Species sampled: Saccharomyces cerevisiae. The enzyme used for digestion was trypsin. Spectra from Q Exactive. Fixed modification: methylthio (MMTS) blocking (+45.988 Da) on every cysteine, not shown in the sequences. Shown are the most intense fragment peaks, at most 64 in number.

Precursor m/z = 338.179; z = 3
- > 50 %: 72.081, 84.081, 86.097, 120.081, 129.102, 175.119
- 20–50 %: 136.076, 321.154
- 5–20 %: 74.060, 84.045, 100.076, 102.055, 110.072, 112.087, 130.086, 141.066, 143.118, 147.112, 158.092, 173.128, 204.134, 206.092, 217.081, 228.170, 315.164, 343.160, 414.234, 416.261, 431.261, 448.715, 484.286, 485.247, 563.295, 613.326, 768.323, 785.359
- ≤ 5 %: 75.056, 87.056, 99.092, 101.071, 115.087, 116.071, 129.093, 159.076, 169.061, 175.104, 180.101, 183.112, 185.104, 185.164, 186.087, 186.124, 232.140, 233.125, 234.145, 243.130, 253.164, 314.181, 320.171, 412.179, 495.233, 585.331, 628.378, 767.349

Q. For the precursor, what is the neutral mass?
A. With 1.00728 as the proton mass, (m/z − 1.00728) × 3 = 1011.515 Da.

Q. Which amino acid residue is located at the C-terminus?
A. Arginine, symbol R.

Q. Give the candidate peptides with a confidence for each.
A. VKGENFYR [very likely, 95%]

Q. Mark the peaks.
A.
ion	m/z
imm(V)	72.081
imm(K-NH3)	84.081
imm(F)	120.081
y1	175.119
y2-NH3	321.154
imm(Y)	136.076
y3	485.247
imm(E-H2O)	84.045
y1-NH3	158.092
internal KGE	315.164
y6-NH3	768.323
imm(E)	102.055
y6	785.359
y7-NH3 2+	448.715
b2	228.170
imm(R-NH3)	112.087
b4	414.234
imm(N)	87.056
y2-H2O	320.171
y3 2+	243.130
internal KG	186.124
y6-H2O	767.349

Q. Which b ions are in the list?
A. b2 and b4.